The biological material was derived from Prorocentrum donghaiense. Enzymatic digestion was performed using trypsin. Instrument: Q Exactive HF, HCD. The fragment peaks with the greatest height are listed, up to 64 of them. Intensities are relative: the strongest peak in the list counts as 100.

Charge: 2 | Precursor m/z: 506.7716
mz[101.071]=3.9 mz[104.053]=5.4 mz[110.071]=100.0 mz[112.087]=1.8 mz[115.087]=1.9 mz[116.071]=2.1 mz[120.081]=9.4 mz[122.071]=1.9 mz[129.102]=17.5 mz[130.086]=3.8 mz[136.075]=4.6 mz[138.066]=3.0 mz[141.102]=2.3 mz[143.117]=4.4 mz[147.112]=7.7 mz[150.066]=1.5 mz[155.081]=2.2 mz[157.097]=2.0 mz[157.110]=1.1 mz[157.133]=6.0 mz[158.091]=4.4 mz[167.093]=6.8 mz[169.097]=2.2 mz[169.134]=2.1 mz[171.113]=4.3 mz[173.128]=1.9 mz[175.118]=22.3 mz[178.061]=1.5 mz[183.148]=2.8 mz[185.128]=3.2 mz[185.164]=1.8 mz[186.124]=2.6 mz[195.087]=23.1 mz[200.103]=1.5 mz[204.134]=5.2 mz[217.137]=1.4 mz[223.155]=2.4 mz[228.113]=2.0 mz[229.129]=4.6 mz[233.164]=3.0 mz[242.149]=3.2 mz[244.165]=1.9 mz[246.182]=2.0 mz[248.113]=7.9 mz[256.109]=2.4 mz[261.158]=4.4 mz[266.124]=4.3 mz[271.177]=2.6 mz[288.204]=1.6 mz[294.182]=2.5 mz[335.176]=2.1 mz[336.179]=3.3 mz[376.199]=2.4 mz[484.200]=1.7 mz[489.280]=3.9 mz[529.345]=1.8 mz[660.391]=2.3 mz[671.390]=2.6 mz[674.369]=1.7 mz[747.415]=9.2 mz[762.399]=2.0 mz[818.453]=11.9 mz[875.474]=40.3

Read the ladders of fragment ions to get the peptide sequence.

Charge 2+ and m/z 506.7716 put the neutral mass of the precursor at 1011.529 Da.

y ions, from the C-terminus, starting at water plus a proton (19.018):
y1 175.118: +156.100 = R
y2 288.204: +113.086 = L/I
y4 529.345: +241.141 = tentatively L/I + Q, order unknown
y5 660.391: +131.046 = M
y6 747.415: +87.024 = S
y7 818.453: +71.038 = A
y8 875.474: +57.021 = G
Subtracting the last y ion from MH+: 137.06 = H

For the b series, read from the N-terminus and start from a proton (1.007):
b2 195.087: +194.080 = tentatively G + H, order unknown
b3 266.124: +71.037 = A
b5 484.200: +218.076 = tentatively A + M(+15.99), or M + S, order unknown

Putting the steps together: HGASM[241.141 Da]LR. This is not a full sequence. Each L may be isoleucine.

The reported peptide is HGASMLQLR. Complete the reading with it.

The gap of 241.141 is LQ, calculated 241.143.
The peptide's calculated mass is 1011.528 Da.

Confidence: 0.99
Annotation:
Q immonium 101.07
M immonium 104.05
H immonium 110.07
R-NH3 immonium 112.09
y1-NH3 158.09
a2 167.09
y1 175.12
b2 195.09
int. LQ 242.15
b3-H2O 248.11
b3 266.12
y2-NH3 271.18
y2 288.20
b5 484.20
y4 529.35
y5 660.39
y6 747.42
y7 818.45
y8 875.47